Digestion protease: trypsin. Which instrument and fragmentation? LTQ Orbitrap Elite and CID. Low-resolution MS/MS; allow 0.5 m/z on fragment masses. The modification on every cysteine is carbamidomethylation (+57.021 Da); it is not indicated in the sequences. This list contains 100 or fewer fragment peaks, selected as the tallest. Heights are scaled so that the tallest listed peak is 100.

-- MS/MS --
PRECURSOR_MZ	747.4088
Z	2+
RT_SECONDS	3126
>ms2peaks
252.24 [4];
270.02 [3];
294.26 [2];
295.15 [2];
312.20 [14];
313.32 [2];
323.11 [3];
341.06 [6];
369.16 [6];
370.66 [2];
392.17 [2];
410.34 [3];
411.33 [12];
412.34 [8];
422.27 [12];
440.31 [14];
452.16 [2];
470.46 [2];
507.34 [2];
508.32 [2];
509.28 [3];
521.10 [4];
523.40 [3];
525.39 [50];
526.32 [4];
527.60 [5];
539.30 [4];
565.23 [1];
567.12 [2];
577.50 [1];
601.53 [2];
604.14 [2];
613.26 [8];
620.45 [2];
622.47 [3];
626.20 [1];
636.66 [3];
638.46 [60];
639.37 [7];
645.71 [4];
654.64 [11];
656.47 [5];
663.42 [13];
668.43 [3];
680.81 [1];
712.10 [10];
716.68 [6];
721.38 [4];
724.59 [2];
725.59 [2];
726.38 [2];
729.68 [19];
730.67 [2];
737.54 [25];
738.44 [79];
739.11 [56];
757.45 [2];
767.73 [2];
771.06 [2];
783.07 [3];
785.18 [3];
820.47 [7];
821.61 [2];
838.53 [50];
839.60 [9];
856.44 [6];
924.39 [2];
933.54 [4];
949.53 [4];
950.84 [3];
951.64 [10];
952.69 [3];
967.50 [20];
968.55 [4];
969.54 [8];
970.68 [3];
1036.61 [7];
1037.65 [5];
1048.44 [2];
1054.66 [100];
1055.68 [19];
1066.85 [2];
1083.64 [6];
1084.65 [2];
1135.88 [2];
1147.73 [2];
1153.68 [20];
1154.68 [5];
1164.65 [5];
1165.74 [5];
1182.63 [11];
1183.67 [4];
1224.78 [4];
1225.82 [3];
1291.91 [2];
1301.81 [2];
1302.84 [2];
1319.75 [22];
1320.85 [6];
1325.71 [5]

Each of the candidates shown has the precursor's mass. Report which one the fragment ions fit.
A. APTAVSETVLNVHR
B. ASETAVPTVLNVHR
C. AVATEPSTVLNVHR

A, i.e. APTAVSETVLNVHR. The b and y ions that match come to 26 for A, 16 for B and 14 for C.

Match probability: 0.99
Assigned peaks:
1054.66 y9
738.44 parent-H2O 2+
638.46 y5
838.53 y7
525.39 y4
737.54 y6
1319.75 b13
967.50 y8
1153.68 y10
1055.68 y9 M+1
312.20 y2
440.31 b5
663.42 y12 2+
411.33 y3
422.27 b5-H2O
654.64 y12-H2O 2+
1182.63 b12
951.64 b10-H2O
712.10 y13 2+
839.60 y7 M+1
969.54 b10
639.37 y5 M+1
820.47 y7-H2O
1036.61 y9-H2O
856.44 b9
1320.85 b13 M+1
1083.64 b11
1325.71 y12
1165.74 b12-NH3
656.47 b7
1164.65 b12-H2O
1224.78 y11
1183.67 b12 M+1
252.24 b3-H2O
968.55 y8 M+1
526.32 y4 M+1
949.53 y8-H2O
952.69 b10-H2O M+1
509.28 b6-H2O
1225.82 y11 M+1
970.68 b10 M+1
1301.81 b13-H2O
294.26 y2-H2O
1084.65 b11 M+1
757.45 b8
1302.84 b13-H2O M+1